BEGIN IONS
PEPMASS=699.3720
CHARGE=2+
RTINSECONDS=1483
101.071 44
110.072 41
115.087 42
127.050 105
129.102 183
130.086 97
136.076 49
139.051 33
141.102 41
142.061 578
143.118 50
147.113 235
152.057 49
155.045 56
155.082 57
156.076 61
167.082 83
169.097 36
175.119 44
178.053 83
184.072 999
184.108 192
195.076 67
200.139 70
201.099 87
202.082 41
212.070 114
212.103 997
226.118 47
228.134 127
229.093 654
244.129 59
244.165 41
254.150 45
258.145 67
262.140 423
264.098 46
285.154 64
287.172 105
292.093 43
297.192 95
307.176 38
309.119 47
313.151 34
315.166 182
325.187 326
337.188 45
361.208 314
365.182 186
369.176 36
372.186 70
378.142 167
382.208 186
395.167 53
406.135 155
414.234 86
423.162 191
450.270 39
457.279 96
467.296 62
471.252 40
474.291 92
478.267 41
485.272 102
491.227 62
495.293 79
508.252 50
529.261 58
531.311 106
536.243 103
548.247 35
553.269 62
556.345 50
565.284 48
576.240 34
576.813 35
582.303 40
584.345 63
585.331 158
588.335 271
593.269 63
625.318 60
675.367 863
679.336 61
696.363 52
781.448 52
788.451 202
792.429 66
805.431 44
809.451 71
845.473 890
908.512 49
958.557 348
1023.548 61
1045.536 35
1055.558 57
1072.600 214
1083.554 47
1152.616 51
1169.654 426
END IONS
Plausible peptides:
  [Carbamidomethyl]-GNPNLGISGGIVDK [long shot, 25%]
Peaks accounted for: 184.072 [internal-SGG-H2O], 212.103 [internal-NP], 845.473 [y9], 675.367 [y7], 229.093 [b2], 1169.654 [y12], 262.140 [y2], 958.557 [y10], 325.187 [internal-PNL], 361.208 [y3], 588.335 [y6], 147.113 [y1], 1072.600 [y11], 788.451 [y8], 184.108 [internal-NP-CO], 423.162 [b4-NH3], 382.208 [internal-PNLG], 129.102 [y1-H2O], 315.166 [internal-GISG], 585.331 [y12++], 228.134 [internal-NL], 531.311 [y5], 536.243 [b5-NH3], 130.086 [y1-NH3], 474.291 [y4], 201.099 [a2], 414.234 [y9-H2O++], 495.293 [internal-PNLGI], 200.139 [internal-NL-CO], 258.145 [internal-GIS], 285.154 [internal-NLG], 593.269 [b6-NH3], 553.269 [b5], 244.129 [y2-H2O], 1152.616 [y12-NH3], 309.119 [b3-NH3], 202.082 [internal-SGG], 576.813 [y12-NH3++]

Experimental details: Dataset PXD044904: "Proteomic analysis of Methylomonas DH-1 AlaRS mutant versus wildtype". The sample was obtained from Methylomonas sp. Experimental condition: strain: DH-1; material: cells; medium: nitrate mineral salts medium with 20% methane. Cleavage enzyme: trypsin. Peptides were fragmented with HCD and the spectra were recorded on Q Exactive Plus.